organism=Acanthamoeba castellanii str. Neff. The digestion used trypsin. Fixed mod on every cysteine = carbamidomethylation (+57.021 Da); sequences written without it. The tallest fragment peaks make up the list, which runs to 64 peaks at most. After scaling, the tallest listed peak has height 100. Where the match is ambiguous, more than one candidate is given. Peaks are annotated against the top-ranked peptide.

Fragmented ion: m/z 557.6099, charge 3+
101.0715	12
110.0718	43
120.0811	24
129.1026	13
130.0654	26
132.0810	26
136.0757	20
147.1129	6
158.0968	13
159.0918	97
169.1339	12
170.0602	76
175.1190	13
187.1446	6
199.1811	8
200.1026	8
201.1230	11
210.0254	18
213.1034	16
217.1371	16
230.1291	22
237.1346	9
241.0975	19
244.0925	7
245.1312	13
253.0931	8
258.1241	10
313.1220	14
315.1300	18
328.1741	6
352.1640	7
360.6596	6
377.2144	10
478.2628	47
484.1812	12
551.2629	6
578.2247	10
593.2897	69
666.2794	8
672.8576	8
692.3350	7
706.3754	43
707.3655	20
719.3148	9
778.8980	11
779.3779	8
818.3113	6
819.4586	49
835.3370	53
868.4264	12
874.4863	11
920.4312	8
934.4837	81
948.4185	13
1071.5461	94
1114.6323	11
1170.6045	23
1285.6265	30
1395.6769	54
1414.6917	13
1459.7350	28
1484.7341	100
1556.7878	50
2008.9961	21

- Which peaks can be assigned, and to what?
  1484.7341,y13
159.0918,Imm-W
1071.5461,y9
934.4837,y8
593.2897,y5
835.3370,b7-NH3
819.4586,y7
478.2628,y4
110.0718,Imm-H
706.3754,y6
1170.6045,y10
230.1291,a2
315.1300,int AQD
948.4185,b8-NH3
484.1812,b4-NH3
101.0715,Imm-Q
258.1241,b2
377.2144,y3
237.1346,int VH
200.1026,int AQ
253.0931,int HD
352.1640,int DVH
244.0925,int QD
360.6596,b6-NH3^2+

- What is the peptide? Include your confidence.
  WAQDVHDLLDTTRT
Confidence in the match: confident